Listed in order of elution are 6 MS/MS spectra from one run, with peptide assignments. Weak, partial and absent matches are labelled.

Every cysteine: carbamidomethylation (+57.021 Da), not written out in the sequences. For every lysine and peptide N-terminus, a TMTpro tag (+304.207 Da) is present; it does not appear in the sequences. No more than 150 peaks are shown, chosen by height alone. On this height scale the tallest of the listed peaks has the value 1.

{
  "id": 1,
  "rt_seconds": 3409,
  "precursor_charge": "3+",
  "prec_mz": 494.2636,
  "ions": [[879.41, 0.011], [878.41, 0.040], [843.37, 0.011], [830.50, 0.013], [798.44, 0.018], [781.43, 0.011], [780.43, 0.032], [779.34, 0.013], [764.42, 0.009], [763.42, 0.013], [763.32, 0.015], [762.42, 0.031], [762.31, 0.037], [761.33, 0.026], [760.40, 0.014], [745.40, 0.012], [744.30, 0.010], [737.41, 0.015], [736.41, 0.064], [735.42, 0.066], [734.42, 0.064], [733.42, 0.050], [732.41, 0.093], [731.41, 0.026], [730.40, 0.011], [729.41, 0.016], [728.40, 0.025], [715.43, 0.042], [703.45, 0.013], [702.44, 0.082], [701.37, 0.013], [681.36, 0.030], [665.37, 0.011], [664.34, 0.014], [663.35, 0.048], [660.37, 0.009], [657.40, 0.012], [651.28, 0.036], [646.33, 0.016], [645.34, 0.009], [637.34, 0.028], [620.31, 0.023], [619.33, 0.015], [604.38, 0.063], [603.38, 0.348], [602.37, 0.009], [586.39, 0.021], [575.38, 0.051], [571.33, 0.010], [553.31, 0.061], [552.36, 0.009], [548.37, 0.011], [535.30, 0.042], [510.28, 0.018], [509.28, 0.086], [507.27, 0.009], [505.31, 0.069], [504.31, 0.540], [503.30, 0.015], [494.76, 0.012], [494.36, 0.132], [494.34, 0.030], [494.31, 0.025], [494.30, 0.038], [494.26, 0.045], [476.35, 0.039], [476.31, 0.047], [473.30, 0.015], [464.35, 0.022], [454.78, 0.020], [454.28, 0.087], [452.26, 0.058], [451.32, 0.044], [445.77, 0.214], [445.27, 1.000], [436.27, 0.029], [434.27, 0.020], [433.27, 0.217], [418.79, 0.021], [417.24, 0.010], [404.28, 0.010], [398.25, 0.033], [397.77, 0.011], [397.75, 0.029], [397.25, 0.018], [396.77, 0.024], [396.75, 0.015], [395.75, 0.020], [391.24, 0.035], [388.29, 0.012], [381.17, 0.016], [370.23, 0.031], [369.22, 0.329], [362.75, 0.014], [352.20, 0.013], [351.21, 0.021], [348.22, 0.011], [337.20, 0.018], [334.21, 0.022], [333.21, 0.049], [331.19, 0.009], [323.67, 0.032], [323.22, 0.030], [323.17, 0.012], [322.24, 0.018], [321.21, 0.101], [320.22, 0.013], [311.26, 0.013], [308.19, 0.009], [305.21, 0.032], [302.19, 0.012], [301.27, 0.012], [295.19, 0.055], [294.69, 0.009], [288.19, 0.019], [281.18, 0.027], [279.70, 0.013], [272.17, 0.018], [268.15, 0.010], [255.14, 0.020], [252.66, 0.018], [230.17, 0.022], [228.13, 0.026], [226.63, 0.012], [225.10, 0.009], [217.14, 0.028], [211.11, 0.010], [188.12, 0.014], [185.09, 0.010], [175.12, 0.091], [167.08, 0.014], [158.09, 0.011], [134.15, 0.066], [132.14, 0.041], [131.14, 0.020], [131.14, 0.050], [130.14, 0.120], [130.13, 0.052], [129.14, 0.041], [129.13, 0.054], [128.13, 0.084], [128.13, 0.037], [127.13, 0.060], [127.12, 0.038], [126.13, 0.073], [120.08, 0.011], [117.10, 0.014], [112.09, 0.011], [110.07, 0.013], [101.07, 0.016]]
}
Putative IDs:
  QAVVQTT(ph)PPR (confidence 0.98)
Calculated monoisotopic mass: 1479.7771 Da
Backbone bonds with an ion: 8 of 9
Ions assigned:
101.07 imm. Q
112.09 imm. R-NH3
126.13 tag reporter
127.12 tag reporter
127.13 tag reporter
128.13 tag reporter
128.13 tag reporter
129.13 tag reporter
129.14 tag reporter
130.13 tag reporter
130.14 tag reporter
131.14 tag reporter
131.14 tag reporter
132.14 tag reporter
134.15 tag reporter
158.09 y1-NH3
175.12 y1
226.63 y4-H3PO4(2+)
228.13 int(VQ)
255.14 y2-NH3
272.17 y2
305.21 tag ion
351.21 y3-H2O
352.20 y3-NH3
369.22 y3
370.23 y3 iso1
381.17 y6-H2O(2+)
433.27 b1
434.27 b1 iso1
452.26 y4-H3PO4
476.31 a2
494.26 p(3+)
504.31 b2
505.31 b2 iso1
553.31 y5-H3PO4
575.38 a3
603.38 b3
604.38 b3 iso1
651.28 y5
681.36 y6-H3PO4
702.44 b4
703.45 b4 iso1
761.33 y6-H2O
762.31 y6-NH3
763.32 y6-NH3 iso1
779.34 y6
780.43 y7-H3PO4
781.43 y7-H3PO4 iso1
830.50 b5
878.41 y7
879.41 y7 iso1

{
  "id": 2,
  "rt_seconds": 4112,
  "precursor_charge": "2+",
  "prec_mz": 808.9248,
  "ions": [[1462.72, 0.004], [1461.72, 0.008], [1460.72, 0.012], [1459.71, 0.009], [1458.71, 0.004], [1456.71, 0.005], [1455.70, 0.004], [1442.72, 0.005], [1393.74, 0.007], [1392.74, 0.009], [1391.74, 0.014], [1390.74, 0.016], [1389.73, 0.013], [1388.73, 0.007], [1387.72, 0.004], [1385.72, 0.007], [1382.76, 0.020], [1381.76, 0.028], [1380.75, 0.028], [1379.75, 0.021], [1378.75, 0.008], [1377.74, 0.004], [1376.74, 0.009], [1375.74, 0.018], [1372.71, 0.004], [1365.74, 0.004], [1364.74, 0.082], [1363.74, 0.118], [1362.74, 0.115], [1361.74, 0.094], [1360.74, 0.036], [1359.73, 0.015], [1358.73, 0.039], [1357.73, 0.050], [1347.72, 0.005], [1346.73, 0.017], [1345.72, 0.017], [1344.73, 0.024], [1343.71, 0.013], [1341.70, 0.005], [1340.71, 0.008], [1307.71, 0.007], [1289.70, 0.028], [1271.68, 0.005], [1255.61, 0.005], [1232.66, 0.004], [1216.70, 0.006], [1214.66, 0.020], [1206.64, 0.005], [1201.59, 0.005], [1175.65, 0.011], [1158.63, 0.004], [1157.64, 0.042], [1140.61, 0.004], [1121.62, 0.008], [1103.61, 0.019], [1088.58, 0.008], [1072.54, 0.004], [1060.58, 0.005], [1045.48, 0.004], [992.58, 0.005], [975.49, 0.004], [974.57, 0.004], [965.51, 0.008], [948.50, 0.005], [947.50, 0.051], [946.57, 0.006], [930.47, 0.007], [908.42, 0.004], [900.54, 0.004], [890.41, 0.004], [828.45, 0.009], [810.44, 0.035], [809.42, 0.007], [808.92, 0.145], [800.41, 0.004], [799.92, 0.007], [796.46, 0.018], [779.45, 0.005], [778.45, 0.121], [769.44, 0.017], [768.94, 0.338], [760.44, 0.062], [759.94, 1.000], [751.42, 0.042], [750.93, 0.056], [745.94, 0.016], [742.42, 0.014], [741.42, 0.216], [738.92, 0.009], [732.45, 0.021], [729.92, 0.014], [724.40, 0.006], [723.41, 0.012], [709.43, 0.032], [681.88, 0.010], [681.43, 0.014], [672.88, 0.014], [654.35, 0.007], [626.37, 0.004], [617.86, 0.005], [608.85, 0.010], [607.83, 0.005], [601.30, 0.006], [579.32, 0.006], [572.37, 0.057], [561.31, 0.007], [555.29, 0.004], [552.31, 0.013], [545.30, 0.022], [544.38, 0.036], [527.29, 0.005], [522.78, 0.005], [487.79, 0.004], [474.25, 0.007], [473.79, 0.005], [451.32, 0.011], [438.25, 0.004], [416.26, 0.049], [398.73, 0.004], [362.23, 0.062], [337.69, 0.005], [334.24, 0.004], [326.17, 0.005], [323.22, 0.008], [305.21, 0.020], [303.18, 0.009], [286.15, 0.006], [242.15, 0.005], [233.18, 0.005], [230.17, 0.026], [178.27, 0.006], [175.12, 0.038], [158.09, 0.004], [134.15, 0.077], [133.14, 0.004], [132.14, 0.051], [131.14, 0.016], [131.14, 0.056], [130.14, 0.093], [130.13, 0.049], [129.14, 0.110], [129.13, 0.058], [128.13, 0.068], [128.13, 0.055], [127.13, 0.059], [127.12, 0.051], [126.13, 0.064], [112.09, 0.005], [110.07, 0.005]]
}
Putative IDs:
  GPIHS(ph)PVELQR (confidence 0.99)
Calculated monoisotopic mass: 1615.8408 Da
Backbone bonds with an ion: 8 of 10
Ions assigned:
110.07 imm. H
112.09 imm. R-NH3
126.13 tag reporter
127.12 tag reporter
127.13 tag reporter
128.13 tag reporter
128.13 tag reporter
129.13 tag reporter
129.14 tag reporter
130.13 tag reporter
130.14 tag reporter
131.14 tag reporter
131.14 tag reporter
132.14 tag reporter
133.14 tag reporter
134.15 tag reporter
158.09 y1-NH3
175.12 y1
242.15 int(LQ)
286.15 y2-NH3
303.18 y2
305.21 tag ion
326.17 int(PVE)
334.24 a1
362.23 b1
416.26 y3
438.25 b6-H3PO4(2+)
474.25 y8-H3PO4(2+)
487.79 b7-H3PO4(2+)
527.29 y4-H2O
544.38 a3
545.30 y4
552.31 b8-H3PO4(2+)
572.37 b3
579.32 y10-H3PO4(2+)
601.30 b8(2+)
608.85 b9-H3PO4(2+)
672.88 b10-H3PO4(2+)
681.43 a4
709.43 b4
723.41 y6-H2O
724.40 y6-NH3
741.42 y6
742.42 y6 iso1
759.94 p-H3PO4(2+)
760.44 p-H3PO4(2+) iso1
778.45 b5-H3PO4
779.45 b5-H3PO4 iso1
799.92 p-H2O(2+)
808.92 p(2+)
809.42 p(2+) iso1
890.41 y7-H2O
908.42 y7
947.50 y8-H3PO4
948.50 y8-H3PO4 iso1
974.57 b7-H3PO4
1045.48 y8
1060.58 y9-H3PO4
1072.54 b7
1103.61 b8-H3PO4
1157.64 y10-H3PO4
1158.63 y10-H3PO4 iso1
1201.59 b8
1216.70 b9-H3PO4
1255.61 y10
1442.72 b10

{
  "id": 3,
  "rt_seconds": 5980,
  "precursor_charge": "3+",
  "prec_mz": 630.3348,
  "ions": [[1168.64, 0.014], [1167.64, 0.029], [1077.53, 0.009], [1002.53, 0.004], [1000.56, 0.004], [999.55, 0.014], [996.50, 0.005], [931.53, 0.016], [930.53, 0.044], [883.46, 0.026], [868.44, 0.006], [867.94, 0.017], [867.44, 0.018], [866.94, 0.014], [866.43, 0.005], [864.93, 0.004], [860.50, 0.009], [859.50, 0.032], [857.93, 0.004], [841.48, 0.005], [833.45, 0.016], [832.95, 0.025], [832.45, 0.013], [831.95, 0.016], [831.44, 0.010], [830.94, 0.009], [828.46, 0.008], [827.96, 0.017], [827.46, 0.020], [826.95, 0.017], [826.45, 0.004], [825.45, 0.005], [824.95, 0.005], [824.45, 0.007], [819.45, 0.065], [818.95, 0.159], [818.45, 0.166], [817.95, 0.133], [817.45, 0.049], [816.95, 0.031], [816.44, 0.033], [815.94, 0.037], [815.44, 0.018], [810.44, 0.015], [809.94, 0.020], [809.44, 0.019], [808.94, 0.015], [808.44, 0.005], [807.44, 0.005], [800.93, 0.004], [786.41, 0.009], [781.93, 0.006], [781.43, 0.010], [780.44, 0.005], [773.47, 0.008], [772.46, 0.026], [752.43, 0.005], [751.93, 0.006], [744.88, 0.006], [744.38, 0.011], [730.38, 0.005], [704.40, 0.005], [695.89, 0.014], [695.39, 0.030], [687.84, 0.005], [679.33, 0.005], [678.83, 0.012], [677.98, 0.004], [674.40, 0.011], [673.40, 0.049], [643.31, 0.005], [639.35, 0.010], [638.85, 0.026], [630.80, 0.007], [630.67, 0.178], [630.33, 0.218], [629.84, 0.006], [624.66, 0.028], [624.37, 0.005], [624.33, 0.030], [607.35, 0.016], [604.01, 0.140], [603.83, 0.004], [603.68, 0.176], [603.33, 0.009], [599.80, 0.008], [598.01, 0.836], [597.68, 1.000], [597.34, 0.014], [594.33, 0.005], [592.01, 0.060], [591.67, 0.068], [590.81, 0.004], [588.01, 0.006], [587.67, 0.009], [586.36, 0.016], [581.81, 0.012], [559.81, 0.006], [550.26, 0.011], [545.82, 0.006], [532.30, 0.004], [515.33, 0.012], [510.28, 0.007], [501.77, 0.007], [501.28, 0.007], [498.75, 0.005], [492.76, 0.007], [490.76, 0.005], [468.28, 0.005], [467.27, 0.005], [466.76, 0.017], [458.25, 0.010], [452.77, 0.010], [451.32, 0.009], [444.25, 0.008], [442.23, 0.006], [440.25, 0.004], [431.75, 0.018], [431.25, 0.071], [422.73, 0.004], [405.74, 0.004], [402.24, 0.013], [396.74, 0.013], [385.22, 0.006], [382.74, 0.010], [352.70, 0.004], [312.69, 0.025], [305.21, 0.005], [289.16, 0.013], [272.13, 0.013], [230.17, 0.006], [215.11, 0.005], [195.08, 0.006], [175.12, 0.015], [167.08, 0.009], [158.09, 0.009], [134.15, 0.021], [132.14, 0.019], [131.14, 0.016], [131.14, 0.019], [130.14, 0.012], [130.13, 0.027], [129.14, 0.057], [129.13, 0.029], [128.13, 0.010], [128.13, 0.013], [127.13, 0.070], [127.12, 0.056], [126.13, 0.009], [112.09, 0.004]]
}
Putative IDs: none found

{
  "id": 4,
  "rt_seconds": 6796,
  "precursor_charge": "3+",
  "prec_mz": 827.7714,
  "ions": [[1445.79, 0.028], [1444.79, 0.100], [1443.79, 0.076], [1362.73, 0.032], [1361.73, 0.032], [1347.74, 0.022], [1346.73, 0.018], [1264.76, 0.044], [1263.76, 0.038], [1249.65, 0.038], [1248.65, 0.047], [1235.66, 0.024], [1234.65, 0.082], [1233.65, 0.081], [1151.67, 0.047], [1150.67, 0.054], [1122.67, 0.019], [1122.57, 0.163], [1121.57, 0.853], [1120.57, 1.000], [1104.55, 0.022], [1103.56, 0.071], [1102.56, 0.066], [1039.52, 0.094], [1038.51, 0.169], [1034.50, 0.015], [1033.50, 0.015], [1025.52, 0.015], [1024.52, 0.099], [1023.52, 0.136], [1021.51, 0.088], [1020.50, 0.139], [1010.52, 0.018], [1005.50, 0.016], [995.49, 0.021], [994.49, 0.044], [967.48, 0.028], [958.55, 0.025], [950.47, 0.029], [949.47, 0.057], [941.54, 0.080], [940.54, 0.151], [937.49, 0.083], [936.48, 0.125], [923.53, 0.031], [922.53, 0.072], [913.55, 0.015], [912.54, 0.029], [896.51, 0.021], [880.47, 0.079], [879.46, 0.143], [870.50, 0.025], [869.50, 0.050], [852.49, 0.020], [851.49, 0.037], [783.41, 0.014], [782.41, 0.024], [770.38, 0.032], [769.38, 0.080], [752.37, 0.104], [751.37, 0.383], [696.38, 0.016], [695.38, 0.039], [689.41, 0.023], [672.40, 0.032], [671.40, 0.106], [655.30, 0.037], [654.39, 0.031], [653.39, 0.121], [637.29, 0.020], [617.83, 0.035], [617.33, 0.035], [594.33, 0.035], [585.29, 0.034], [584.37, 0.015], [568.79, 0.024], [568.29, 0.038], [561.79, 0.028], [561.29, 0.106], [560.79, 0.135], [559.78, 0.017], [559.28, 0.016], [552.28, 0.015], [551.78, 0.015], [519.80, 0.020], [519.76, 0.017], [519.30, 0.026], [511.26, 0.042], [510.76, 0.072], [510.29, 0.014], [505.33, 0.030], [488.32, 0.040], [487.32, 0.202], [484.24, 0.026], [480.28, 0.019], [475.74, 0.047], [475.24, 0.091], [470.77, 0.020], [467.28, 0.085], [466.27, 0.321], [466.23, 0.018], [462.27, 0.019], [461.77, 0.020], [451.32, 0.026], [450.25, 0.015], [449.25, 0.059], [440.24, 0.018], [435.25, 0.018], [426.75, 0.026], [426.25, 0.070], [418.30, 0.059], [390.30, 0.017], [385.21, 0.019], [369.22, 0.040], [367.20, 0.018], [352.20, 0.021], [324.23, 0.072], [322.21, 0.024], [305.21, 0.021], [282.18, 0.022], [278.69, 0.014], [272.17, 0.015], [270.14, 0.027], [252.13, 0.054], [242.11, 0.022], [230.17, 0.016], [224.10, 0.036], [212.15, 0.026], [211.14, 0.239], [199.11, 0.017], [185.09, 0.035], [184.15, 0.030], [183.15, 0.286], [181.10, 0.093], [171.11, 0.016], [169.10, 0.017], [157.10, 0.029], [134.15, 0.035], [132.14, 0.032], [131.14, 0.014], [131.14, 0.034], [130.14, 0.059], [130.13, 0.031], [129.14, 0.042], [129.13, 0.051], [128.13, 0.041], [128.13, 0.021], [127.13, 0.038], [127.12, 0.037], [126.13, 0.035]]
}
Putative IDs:
  LS(ph)PSPTAPILPSGPSTQPPPR (confidence 0.95)
Calculated monoisotopic mass: 2480.3001 Da
Backbone bonds with an ion: 17 of 20
Ions assigned:
126.13 tag reporter
127.12 tag reporter
127.13 tag reporter
128.13 tag reporter
128.13 tag reporter
129.13 tag reporter
129.14 tag reporter
130.13 tag reporter
130.14 tag reporter
131.14 tag reporter
131.14 tag reporter
132.14 tag reporter
134.15 tag reporter
157.10 int(PS-CO)
169.10 int(AP)
171.11 int(PT-CO)
181.10 int(PT-H2O)
183.15 int(PI-CO)
184.15 int(PI-CO) iso1
185.09 int(PS)
199.11 int(PT)
211.14 int(PI)
212.15 int(PI) iso1
224.10 int(PSG-H2O)
242.11 int(PSG)
252.13 int(PTA-H2O)
270.14 int(PTA)
272.17 y2
282.18 int(API)
305.21 tag ion
324.23 int(PIL)
352.20 y3-NH3
367.20 int(PTAP)
369.22 y3
390.30 a1
418.30 b1
440.24 y8(2+)
449.25 y4-NH3
450.25 y4-NH3 iso1
466.27 y4
467.28 y4 iso1
480.28 int(PTAPI)
487.32 b2-H3PO4
488.32 b2-H3PO4 iso1
551.78 y11-H2O(2+)
552.28 y11-H2O(2+) iso1
560.79 y11(2+)
561.29 y11(2+) iso1
561.79 y11(2+) iso2
584.37 b3-H3PO4
585.29 b2
594.33 y5
617.33 y12(2+)
617.83 y12(2+) iso1
671.40 b4-H3PO4
672.40 b4-H3PO4 iso1
695.38 y6
696.38 y6 iso1
751.37 b4-H2O
752.37 b4-H2O iso1
769.38 b4
770.38 b4 iso1
782.41 y7
783.41 y7 iso1
869.50 b6-H3PO4
870.50 b6-H3PO4 iso1
879.46 y8
880.47 y8 iso1
936.48 y9
937.49 y9 iso1
940.54 b7-H3PO4
941.54 b7-H3PO4 iso1
949.47 b6-H2O
950.47 b6-H2O iso1
967.48 b6
1005.50 y10-H2O
1010.52 a7
1020.50 b7-H2O
1021.51 b7-H2O iso1
1023.52 y10
1024.52 y10 iso1
1025.52 y10 iso2
1038.51 b7
1039.52 b7 iso1
1102.56 y11-H2O
1103.56 y11-H2O iso1
1104.55 y11-H2O iso2
1120.57 y11
1121.57 y11 iso1
1122.57 y11 iso2
1150.67 b9-H3PO4
1151.67 b9-H3PO4 iso1
1233.65 y12
1234.65 y12 iso1
1235.66 y12 iso2
1248.65 b9
1249.65 b9 iso1
1263.76 b10-H3PO4
1264.76 b10-H3PO4 iso1
1346.73 y13
1347.74 y13 iso1
1361.73 b10
1362.73 b10 iso1
1443.79 y14
1444.79 y14 iso1
1445.79 y14 iso2

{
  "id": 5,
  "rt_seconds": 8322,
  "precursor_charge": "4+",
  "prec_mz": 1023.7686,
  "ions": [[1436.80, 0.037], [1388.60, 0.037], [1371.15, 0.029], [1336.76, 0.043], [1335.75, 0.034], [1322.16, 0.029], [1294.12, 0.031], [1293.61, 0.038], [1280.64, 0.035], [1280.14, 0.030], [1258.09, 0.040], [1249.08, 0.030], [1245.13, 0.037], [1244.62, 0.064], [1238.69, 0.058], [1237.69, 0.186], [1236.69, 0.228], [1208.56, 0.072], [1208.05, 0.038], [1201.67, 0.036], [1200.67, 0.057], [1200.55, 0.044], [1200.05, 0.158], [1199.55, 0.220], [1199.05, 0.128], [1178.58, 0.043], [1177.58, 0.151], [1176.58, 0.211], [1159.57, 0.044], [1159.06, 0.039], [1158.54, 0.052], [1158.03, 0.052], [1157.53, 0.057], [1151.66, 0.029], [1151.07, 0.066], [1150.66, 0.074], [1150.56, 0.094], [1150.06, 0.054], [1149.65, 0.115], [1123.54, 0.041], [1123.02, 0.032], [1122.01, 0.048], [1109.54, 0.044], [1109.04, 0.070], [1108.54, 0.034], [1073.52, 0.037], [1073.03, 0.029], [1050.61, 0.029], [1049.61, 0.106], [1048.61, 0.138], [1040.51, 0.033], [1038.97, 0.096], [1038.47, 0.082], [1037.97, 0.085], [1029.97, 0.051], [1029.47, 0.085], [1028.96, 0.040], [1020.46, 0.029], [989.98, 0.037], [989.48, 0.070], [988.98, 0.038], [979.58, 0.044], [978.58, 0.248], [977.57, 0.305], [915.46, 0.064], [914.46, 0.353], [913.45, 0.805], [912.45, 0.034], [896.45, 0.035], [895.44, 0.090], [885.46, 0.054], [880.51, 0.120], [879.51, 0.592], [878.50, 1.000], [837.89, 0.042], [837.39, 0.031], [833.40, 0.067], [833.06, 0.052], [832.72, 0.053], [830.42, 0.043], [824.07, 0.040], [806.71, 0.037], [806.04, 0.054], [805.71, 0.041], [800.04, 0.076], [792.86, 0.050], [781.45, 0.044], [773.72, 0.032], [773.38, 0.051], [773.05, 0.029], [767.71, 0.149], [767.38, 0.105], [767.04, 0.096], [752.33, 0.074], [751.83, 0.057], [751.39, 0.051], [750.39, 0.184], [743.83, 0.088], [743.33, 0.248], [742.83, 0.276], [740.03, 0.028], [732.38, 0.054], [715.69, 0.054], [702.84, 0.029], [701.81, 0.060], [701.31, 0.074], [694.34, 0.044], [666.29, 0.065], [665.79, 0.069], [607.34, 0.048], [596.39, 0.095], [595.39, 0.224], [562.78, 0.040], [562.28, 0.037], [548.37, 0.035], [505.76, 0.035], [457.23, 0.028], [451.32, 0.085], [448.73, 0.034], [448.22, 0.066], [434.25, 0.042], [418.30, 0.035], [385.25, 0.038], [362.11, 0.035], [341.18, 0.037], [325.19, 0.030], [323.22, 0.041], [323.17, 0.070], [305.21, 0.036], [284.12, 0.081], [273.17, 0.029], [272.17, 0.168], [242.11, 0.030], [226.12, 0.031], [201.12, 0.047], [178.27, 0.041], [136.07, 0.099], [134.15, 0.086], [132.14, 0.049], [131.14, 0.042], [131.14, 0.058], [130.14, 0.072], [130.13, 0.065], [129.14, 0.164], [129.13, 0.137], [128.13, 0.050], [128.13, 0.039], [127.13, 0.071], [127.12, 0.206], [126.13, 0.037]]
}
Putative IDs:
  ETGGTYPPS(ph)PPPHSSPTPAATVAATVSTAVPGEPLLPR (confidence 0.50)
  ETGGTYPPSPPPHSS(ph)PTPAATVAATVSTAVPGEPLLPR (confidence 0.30)
  ETGGTYPPSPPPHS(ph)SPTPAATVAATVSTAVPGEPLLPR (confidence 0.10)
  ETGGTYPPSPPPHSSPT(ph)PAATVAATVSTAVPGEPLLPR (confidence 0.05)
The doubt is over which residue is modified.
Ions assigned for the leading candidate:
126.13 tag reporter
127.12 tag reporter
127.13 tag reporter
128.13 tag reporter
128.13 tag reporter
129.13 tag reporter
129.14 tag reporter
130.13 tag reporter
130.14 tag reporter
131.14 tag reporter
131.14 tag reporter
132.14 tag reporter
134.15 tag reporter
136.07 imm. Y
201.12 int(TV)
272.17 y2
273.17 y2 iso1
284.12 int(PGE)
305.21 tag ion
325.19 int(AVPG)
341.18 int(TPAA)
362.11 int(PPS(ph))
385.25 y3
434.25 b1
595.39 y5
596.39 y5 iso1
607.34 int(PGEPLL)
732.38 b5-H2O
750.39 b5
751.39 b5 iso1
781.45 y7
878.50 y8
879.51 y8 iso1
880.51 y8 iso2
885.46 a6
895.44 b6-H2O
896.45 b6-H2O iso1
913.45 b6
914.46 b6 iso1
915.46 y37(4+)
977.57 y9
978.58 y9 iso1
979.58 y9 iso2
988.98 b17-H3PO4(2+)
989.48 b17-H3PO4(2+) iso1
989.98 b17-H3PO4(2+) iso2
1028.96 b17-H2O(2+)
1029.47 b17-H2O(2+) iso1
1029.97 b17-H2O(2+) iso2
1037.97 b17(2+)
1038.47 b17(2+) iso1
1038.97 b17(2+) iso2
1048.61 y10
1049.61 y10 iso1
1050.61 y10 iso2
1073.03 b19-H3PO4(2+)
1073.52 b19-H3PO4(2+) iso1
1108.54 b20-H3PO4(2+)
1109.04 b20-H3PO4(2+) iso1
1109.54 b20-H3PO4(2+) iso2
1122.01 b19(2+)
1149.65 y11
1150.66 y11 iso1
1151.66 y11 iso2
1157.53 b20(2+)
1158.03 b20(2+) iso1
1158.54 b20(2+) iso2
1159.06 b21-H3PO4(2+)
1159.57 b21-H3PO4(2+) iso1
1176.58 b9-H3PO4
1177.58 b9-H3PO4 iso1
1178.58 b9-H3PO4 iso2
1199.05 b21-H2O(2+)
1199.55 b21-H2O(2+) iso1
1200.05 b21-H2O(2+) iso2
1200.55 b21-H2O(2+) iso3
1208.05 b21(2+)
1208.56 b21(2+) iso1
1236.69 y12
1237.69 y12 iso1
1238.69 y12 iso2
1335.75 y13
1336.76 y13 iso1
1436.80 y14

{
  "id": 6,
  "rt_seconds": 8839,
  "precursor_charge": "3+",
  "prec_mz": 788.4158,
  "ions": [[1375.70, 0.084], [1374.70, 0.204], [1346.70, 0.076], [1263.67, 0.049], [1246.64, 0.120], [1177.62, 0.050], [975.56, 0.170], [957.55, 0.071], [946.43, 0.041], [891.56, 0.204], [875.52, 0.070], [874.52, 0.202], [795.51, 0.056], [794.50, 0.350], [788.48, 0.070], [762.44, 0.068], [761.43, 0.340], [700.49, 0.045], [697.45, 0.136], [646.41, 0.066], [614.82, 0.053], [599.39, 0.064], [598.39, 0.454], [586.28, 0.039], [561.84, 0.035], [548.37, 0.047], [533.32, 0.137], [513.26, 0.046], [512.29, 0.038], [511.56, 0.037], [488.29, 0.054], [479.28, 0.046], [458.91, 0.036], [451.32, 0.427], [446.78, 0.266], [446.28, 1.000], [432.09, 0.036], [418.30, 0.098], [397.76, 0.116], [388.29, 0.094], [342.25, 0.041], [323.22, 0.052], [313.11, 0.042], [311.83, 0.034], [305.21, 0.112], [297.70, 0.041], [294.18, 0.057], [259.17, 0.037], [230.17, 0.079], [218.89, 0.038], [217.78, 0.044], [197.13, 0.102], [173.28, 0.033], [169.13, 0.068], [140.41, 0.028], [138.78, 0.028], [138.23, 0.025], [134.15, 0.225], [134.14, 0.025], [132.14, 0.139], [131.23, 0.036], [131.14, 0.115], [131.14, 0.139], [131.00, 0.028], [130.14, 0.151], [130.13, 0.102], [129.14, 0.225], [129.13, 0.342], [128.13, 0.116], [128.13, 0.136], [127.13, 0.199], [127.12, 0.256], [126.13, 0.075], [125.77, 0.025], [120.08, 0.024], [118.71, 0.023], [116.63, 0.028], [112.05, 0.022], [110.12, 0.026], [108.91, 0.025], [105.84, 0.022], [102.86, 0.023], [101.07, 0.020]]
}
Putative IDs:
  LDLDLTSDS(ph)QPPVFK (confidence 0.95)
Calculated monoisotopic mass: 2362.2318 Da
Backbone bonds with an ion: 12 of 14
Ions assigned:
101.07 imm. Q
120.08 imm. F
126.13 tag reporter
127.12 tag reporter
127.13 tag reporter
128.13 tag reporter
128.13 tag reporter
129.13 tag reporter
129.14 tag reporter
130.13 tag reporter
130.14 tag reporter
131.14 tag reporter
131.14 tag reporter
132.14 tag reporter
134.14 tag reporter
134.15 tag reporter
169.13 int(PV-CO)
197.13 int(PV)
294.18 int(PPV)
305.21 tag ion
397.76 y4(2+)
418.30 b1
446.28 y5(2+)
446.78 y5(2+) iso1
451.32 y1
533.32 b2
598.39 y2
599.39 y2 iso1
646.41 b3
697.45 y3
761.43 b4
762.44 b4 iso1
794.50 y4
795.51 y4 iso1
874.52 b5
875.52 b5 iso1
891.56 y5
957.55 b6-H2O
975.56 b6
1177.62 b8
1246.64 b9-H3PO4
1374.70 b10-H3PO4
1375.70 b10-H3PO4 iso1

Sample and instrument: Phosphoproteomics runs (pSer/pThr/pTyr) of TMT-labelled multiplexed samples, acquired in several TMT batches, each fractionated before LC-MS. TMT-labelled peptides enriched for phosphopeptides (pS/pT/pY), fractionated, analysed by LC-MS with a 180 min gradient. Conditions of this sample: fraction: 6. Cleavage enzyme: trypsin. The method of fragmentation was HCD.